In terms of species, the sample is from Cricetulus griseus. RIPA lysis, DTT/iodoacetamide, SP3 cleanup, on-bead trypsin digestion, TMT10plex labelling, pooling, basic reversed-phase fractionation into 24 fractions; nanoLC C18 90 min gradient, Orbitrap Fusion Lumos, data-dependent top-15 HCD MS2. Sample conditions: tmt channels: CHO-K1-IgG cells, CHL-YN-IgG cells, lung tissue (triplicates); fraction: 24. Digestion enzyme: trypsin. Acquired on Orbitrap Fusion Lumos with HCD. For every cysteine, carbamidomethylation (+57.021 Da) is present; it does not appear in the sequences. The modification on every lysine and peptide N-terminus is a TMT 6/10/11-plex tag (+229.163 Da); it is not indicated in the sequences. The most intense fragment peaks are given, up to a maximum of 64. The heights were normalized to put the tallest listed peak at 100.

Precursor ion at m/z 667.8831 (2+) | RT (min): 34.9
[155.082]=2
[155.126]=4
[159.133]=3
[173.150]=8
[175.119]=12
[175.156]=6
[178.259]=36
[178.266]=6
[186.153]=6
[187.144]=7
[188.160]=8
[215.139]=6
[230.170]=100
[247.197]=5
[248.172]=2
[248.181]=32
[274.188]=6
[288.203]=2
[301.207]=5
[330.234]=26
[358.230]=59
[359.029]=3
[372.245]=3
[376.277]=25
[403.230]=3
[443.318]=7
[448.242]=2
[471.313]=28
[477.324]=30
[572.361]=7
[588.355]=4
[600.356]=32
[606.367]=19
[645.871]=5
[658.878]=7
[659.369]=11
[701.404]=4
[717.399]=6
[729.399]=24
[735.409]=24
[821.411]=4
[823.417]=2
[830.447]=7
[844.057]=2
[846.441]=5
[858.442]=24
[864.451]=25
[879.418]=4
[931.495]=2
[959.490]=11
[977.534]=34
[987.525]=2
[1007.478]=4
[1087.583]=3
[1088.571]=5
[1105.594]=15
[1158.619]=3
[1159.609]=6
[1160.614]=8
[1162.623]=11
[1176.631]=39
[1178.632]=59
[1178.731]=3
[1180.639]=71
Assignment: QLEEETK [very strong]
Modifications: only the fixed ones
Molecular formula: C52[13C]8H101N11[15N]2O20
Monoisotopic mass: 1333.7495 Da
Precursor error: +1.6 ppm
Backbone bonds with an ion: 6 of 6
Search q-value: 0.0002
Measured neutral mass: 1333.752 Da
Residues whose order the peaks leave open: none
Matched peaks: 376.277 is y(1), 477.324 is y(2), 606.367 is y(3), 735.409 is y(4), 864.451 is y(5), 977.534 is y(6), 358.230 is b(1), 471.313 is b(2), 600.356 is b(3), 729.399 is b(4), 858.442 is b(5), 959.490 is b(6), 588.355 is y(3)-H2O, 717.399 is y(4)-H2O, 846.441 is y(5)-H2O, 330.234 is a(1), 443.318 is a(2), 572.361 is a(3), 701.404 is a(4), 830.447 is a(5), 931.495 is a(6), 658.878 is p-H2O++, 659.369 is p-NH3++, 230.170 is cleaved tag